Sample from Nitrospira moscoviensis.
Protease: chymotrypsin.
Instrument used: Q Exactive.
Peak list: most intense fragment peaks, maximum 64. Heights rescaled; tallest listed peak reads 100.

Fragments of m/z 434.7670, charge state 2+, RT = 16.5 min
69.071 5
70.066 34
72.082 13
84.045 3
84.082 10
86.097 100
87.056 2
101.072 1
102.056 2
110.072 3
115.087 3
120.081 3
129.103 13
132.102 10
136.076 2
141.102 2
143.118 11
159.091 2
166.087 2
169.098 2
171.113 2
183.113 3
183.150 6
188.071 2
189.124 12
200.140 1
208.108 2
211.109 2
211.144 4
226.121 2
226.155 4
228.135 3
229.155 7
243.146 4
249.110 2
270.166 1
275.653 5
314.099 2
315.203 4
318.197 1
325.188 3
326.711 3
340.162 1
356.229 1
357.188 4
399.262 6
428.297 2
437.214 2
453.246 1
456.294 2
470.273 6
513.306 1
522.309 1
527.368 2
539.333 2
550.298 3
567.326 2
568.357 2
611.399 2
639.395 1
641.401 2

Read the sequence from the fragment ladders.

In neutral form, the 2+ precursor at m/z 434.7670 has a mass of 867.519 Da.

y ladder (C-terminus first), start = water + proton (19.018):
y1 132.102: +113.084 = L/I
y2 189.124: +57.022 = G
y4 399.262: +210.138 = a gap that could be L/I + P
y5 513.306: +114.044 = N
y6 641.401: +128.095 = K
Gap from the last y ion to MH+: 227.13 = a gap that could be A + R, or L/I + N, or Q + V

b ladder as read from the N-terminus, with a proton (1.007) as the base:
b2 228.135: +227.128 = a gap that could be A + R, or L/I + N, or Q + V
b3 356.229: +128.094 = K
b4 470.273: +114.044 = N
b5 567.326: +97.053 = P
The gap from the last b ion to the whole peptide (MH+, less water) is 283.19, which corresponds to an unread stretch

b 567.326 plus y 189.124 differs from the neutral mass plus two protons by 113.08 = L/I

The steps fix [227.128 Da]KNPLGL, where a mass stands for residues that they leave open. L is written for L/I.

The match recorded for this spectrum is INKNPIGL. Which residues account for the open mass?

Gap 227.128 -> IN (227.127)
Total: 867.518 Da calculated, 867.519 Da from the precursor.

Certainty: 99%
Peak assignments: [(70.066, "Imm-P"), (84.082, "Imm-K-NH3"), (86.097, "Imm-L/I"), (87.056, "Imm-N"), (132.102, "y1"), (171.113, "y2-H2O"), (183.150, "int(PI-CO)"), (189.124, "y2"), (200.140, "a2"), (211.109, "b2-NH3"), (211.144, "int(PI)"), (228.135, "b2"), (243.146, "int(NK)"), (275.653, "b5-NH3²⁺"), (325.188, "int(NPI)"), (356.229, "b3"), (357.188, "int(NKN)"), (399.262, "y4"), (453.246, "b4-NH3"), (470.273, "b4"), (513.306, "y5"), (539.333, "a5"), (550.298, "b5-NH3"), (567.326, "b5"), (641.401, "y6")]